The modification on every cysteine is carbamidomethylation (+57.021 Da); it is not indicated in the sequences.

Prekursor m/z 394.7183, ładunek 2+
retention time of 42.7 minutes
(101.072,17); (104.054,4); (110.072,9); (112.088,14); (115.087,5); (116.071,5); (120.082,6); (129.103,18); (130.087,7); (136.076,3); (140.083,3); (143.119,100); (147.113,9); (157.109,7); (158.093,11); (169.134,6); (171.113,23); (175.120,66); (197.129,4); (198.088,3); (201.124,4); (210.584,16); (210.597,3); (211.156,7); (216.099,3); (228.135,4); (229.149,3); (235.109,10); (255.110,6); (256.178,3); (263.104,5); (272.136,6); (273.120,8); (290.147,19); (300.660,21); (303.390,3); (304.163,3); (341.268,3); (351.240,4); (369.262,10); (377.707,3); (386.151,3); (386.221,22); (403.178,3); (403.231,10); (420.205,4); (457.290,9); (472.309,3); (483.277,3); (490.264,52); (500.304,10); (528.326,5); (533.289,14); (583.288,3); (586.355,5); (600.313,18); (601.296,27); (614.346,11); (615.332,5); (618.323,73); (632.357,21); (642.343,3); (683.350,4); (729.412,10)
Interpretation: AVQSIDR (0.98)
Mods: none; Molecular formula: C32H57N11O12; Calculated mass: 787.4188 Da; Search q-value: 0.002; Source protein: Mitochondrial proton/calcium exchanger protein (Letm1, P91927); Position in protein: 715-721; Taxon: Drosophila melanogaster; Stretches of unproven order: A1-V2
Peak labels:
175.12 → y1
290.15 → y2
403.23 → y3
490.26 → y4
618.32 → y5
171.11 → b2
157.11 → y1-18
158.09 → y1-17
272.14 → y2-18
273.12 → y2-17
600.31 → y5-18
601.30 → y5-17
300.66 → y5-18(2+)
143.12 → a2
198.09 → int QS-18
201.12 → int SI
216.10 → int QS
228.14 → int VQ
101.07 → imm(Q)
112.09 → imm(R-17)

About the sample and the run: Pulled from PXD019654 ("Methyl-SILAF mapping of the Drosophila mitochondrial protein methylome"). Sampled organism(s): Drosophila melanogaster. The enzyme used for digestion was trypsin. Fragmentation was carried out by HCD.